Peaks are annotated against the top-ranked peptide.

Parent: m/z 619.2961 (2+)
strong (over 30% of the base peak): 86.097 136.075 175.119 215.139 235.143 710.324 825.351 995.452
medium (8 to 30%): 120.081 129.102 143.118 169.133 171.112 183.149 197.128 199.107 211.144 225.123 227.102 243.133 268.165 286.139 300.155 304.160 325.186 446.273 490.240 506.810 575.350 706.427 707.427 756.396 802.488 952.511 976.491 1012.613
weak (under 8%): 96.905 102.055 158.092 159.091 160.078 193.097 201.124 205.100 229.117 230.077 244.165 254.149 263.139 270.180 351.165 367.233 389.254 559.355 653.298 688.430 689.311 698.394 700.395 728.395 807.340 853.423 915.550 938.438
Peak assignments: 175.119 y1, 304.160 y2, 490.240 y3, 653.298 y4, 710.324 y5, 825.351 y6, 938.438 y7, 995.452 y8, 243.133 b2, 300.155 b3, 158.092 y1-NH3, 807.340 y6-H2O, 225.123 b2-H2O, 102.055 a1, 215.139 a2, 143.118 internal LG-CO, 171.112 internal LG, 201.124 internal LD-CO, 229.117 internal LD, 286.139 internal GLD, 86.097 imm L/I, 136.075 imm Y, 159.091 imm W
Top candidate: ELGLDGYWER
Estimated probability: 99%
Competing matches: none in contention
Elemental formula: C56H80N14O18
Theoretical neutral mass: 1236.5775 Da
Mass error: +0.1 ppm
Bond coverage: 8 of 9
Order not fixed by the main ion series: E1-L2

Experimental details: Taxonomy: Phormidium sp. OSCR. Cell pellets lysed in SDT buffer with bead beating and heating; FASP tryptic digestion; nanoLC on 50 cm PepMap C18 column, 260 min gradient, Q Exactive Plus Orbitrap; 13C/12C of peptides by Calis-p. Sample details: material: cell pellet; treatment: 13C-bicarbonate (2% 13C); setting: stirred photobioreactor, 16:8 h light:dark. The digest was prepared with trypsin. Acquired with HCD fragmentation.